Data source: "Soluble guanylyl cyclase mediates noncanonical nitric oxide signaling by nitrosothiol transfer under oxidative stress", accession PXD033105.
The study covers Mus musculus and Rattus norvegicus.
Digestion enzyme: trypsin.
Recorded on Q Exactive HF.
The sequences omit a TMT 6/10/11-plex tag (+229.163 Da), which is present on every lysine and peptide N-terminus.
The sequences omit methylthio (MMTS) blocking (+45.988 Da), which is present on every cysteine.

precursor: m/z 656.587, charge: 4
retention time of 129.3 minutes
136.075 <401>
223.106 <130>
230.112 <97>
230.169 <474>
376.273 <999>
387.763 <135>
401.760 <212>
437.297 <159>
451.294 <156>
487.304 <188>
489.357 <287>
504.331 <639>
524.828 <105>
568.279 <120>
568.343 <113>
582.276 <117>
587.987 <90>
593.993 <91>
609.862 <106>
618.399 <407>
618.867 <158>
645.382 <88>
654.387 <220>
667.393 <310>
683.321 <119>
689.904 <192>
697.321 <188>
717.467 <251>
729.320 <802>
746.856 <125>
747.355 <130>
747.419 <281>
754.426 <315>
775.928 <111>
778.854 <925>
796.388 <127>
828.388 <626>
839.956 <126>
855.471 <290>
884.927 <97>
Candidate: SGRYEM(+15.99)EETEVVITSYQK (0.90)
Mods: oxidation on M6 | Explained intensity: 58% | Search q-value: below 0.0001 | Source protein: Non-muscle caldesmon (Cald1, Q62736) | Protein's organism: Rattus norvegicus | Neutral mass: 2622.319 Da
Ion assignments: 136.075: immonium Y, 230.169: whole tag, 376.273: y1, 487.304: y2-NH3, 504.331: y2, 667.393: y3, 729.320: b10(2+), 754.426: y4, 778.854: b11(2+), 828.388: b12(2+), 855.471: y5, 884.927: b13(2+)